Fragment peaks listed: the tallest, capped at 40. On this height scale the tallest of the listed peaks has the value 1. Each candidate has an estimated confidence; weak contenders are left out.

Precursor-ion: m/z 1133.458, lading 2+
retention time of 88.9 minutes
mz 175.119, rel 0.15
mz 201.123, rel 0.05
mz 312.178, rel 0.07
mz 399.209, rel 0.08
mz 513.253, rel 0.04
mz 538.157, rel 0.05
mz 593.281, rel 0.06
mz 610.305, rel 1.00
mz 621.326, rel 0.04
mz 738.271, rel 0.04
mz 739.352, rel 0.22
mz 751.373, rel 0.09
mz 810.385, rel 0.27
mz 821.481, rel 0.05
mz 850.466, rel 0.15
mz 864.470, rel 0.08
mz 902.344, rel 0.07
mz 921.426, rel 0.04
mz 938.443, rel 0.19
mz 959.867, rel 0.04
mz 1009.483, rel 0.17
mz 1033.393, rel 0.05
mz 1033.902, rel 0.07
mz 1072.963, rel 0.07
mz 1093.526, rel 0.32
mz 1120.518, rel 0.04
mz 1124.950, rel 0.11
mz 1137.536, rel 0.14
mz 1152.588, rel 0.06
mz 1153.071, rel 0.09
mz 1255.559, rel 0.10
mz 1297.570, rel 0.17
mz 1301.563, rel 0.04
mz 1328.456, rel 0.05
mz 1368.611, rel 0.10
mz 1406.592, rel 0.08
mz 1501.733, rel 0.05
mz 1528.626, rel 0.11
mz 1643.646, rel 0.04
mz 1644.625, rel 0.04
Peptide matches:
* VTFDC(cam)DC(cam)AC(cam)QAQAEPNSHR	almost certain, 99%
Chemical formula: C89H136N30O34S3
Calculated mass: 2264.8997 Da
Backbone bonds with an ion: 17 of 18
Protein: Integrin beta-3 (ITGB3, P05106)
Position in protein: 455-473
Taxon: Homo sapiens
Precursor neutral mass: 2264.901 Da
Order taken from the database: V1-T2
Marked peaks:
y1: 175.119
y2: 312.178
y3: 399.209
y4: 513.253
y5: 610.305
y6: 739.352
y7: 810.385
y8: 938.443
y9: 1009.483
y10: 1137.536
y11: 1297.570
y12: 1368.611
y13: 1528.626
y14: 1643.646
y15++: 902.344
y16++: 959.867
y17++: 1033.393
b2: 201.123
b6: 738.271
b11: 1328.456
y5-NH3: 593.281
y8-NH3: 921.426
y10-NH3: 1120.518
precursor-NH3++: 1124.950
int(FDC(cam)D): 538.157
y17++ isotope: 1033.902

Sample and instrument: In terms of species, the sample is from Homo sapiens. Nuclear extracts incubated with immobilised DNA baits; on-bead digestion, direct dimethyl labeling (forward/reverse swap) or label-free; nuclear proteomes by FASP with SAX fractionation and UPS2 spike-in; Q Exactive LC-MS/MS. Experimental condition: material: peripheral blood mononuclear cell nuclear extract; treatment: none (nuclear proteome); extract: nuclear extract, FASP digest; method: label-free, SAX fractionation; fraction: SAX pH 11. Dissociation method: HCD.